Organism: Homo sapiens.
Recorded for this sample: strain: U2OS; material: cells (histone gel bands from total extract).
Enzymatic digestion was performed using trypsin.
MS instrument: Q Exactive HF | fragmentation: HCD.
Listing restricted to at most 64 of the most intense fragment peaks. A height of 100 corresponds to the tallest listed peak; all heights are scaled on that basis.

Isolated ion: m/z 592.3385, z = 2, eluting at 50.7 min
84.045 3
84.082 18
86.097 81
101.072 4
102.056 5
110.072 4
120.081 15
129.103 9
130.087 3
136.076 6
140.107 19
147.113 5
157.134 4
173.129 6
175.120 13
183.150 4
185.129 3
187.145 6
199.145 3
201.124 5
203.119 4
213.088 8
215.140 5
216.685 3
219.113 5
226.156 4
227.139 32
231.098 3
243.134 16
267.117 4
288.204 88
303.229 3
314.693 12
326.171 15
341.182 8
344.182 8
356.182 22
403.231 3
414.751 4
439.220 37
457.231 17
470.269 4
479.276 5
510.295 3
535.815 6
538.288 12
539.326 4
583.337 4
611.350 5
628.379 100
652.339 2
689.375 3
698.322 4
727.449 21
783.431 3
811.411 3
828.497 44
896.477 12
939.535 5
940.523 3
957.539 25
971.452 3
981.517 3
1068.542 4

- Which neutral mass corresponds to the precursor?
  Evaluating 2 × (m/z − 1.00728) gives 1182.662 Da.

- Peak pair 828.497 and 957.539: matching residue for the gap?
  The residue matching the gap of 129.042 is glutamate (E), residue mass 129.043.

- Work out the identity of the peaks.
  175.120 y1
288.204 y2
403.231 y3
628.379 y5
314.693 y5²⁺
727.449 y6
828.497 y7
414.751 y7²⁺
957.539 y8
479.276 y8²⁺
535.815 y9²⁺
227.139 b2
356.182 b3
457.231 b4
896.477 b8
611.350 y5-NH3
939.535 y8-H2O
470.269 y8-H2O²⁺
439.220 b4-H2O
538.288 b5-H2O
199.145 a2
583.337 precursor-H2O²⁺
173.129 TV-CO internal
201.124 TV internal
213.088 ET-H2O internal
215.140 LE-CO internal
226.156 PK internal
231.098 ET internal
243.134 LE internal
326.171 LET-H2O internal
341.182 PKD internal
344.182 LET internal
84.045 immonium E-H2O
84.082 immonium K-NH3
86.097 immonium L/I
102.056 immonium E

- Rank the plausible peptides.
  [Acetyl]-ALETVPKDLR [0.99]

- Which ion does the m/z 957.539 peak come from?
  The peak at m/z 957.539 comes from y8, that is, the last 8 residues (ETVPKDLR), charge 1+.

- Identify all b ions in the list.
  b2, b3, b4 and b8.

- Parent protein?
  Transcription elongation factor SPT4 (SUPT4H1, P63272), residues 2 to 11.

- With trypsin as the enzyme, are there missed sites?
  Missed sites: 1, after K7.